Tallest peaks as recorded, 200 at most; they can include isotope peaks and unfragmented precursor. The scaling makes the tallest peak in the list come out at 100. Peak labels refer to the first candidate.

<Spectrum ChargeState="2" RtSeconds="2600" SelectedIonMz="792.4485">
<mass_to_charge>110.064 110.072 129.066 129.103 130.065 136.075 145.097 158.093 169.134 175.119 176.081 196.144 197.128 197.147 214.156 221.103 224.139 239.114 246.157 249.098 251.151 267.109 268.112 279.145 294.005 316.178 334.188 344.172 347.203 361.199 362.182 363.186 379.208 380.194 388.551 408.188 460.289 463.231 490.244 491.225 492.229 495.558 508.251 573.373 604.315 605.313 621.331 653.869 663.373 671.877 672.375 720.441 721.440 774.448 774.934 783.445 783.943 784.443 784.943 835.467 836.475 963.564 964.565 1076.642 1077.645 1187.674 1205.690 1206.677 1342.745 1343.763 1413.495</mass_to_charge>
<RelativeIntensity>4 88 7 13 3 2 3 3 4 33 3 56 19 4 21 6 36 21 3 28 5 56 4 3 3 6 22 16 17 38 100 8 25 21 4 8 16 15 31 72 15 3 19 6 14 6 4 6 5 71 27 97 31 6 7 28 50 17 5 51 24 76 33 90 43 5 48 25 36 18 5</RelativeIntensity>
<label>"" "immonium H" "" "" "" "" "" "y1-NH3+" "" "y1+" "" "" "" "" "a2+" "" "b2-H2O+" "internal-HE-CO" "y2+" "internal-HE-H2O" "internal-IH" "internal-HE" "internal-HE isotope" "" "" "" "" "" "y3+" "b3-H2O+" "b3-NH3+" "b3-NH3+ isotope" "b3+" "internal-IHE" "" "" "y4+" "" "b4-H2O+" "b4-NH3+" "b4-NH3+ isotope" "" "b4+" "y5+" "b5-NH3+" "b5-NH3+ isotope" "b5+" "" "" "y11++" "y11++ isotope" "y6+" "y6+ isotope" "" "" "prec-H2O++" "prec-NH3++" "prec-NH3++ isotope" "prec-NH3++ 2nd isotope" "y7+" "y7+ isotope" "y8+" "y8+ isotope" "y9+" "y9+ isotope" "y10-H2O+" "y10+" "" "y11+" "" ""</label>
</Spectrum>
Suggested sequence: QIHEIKDFLLTAR (confidence 0.99)
Molecular formula: C72H118N20O20
Calculated monoisotopic mass: 1582.8831 Da
Bond coverage: 11 of 12
Measured neutral mass: 1582.882 Da

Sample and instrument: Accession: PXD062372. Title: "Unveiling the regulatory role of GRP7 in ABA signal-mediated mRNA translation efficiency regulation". Material from Arabidopsis thaliana was analysed. The proteins underwent trypsin digestion. Fragment ions were generated by HCD.